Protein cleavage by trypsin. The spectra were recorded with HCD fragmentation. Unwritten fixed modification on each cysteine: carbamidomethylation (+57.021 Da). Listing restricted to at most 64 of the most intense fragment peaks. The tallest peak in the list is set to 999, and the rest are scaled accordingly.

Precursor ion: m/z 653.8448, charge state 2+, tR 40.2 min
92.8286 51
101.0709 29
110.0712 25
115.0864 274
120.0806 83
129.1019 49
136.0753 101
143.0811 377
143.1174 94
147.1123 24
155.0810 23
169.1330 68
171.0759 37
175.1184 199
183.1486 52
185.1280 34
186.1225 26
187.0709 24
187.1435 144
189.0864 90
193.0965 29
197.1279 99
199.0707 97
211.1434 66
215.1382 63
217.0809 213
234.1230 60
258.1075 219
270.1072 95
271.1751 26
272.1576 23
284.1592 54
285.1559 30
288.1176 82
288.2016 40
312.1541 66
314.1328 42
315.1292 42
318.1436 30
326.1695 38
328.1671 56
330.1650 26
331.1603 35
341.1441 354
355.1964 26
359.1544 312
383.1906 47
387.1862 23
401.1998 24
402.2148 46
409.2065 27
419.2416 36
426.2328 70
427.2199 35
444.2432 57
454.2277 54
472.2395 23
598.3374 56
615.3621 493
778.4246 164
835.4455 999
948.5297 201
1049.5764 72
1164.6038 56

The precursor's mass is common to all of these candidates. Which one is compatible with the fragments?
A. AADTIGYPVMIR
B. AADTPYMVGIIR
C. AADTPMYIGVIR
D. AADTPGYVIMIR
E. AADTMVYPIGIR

Answer: A (AADTIGYPVMIR). Matched b and y fragment ions: 13 for A, 8 for B, 8 for C, 9 for D and 8 for E.

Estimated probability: 0.99
Labelled peaks:
- a2, 115.0864
- Y immonium, 136.0753
- b2, 143.0811
- PV-CO internal, 169.1330
- y1, 175.1184
- AD internal, 187.0709
- TI-CO internal, 187.1435
- DT-CO internal, 189.0864
- PV internal, 197.1279
- DT-H2O internal, 199.0707
- TI internal, 215.1382
- DT internal, 217.0809
- b3, 258.1075
- ADT-H2O internal, 270.1072
- y2-NH3, 271.1751
- TIG internal, 272.1576
- ADT internal, 288.1176
- y2, 288.2016
- DTI-H2O internal, 312.1541
- GYP internal, 318.1436
- PVM internal, 328.1671
- DTI internal, 330.1650
- a4, 331.1603
- b4-H2O, 341.1441
- b4, 359.1544
- DTIG internal, 387.1862
- ADTI internal, 401.1998
- y3-NH3, 402.2148
- y3, 419.2416
- a5, 444.2432
- b5-H2O, 454.2277
- b5, 472.2395
- y5-NH3, 598.3374
- y5, 615.3621
- y6, 778.4246
- y7, 835.4455
- y8, 948.5297
- y9, 1049.5764
- y10, 1164.6038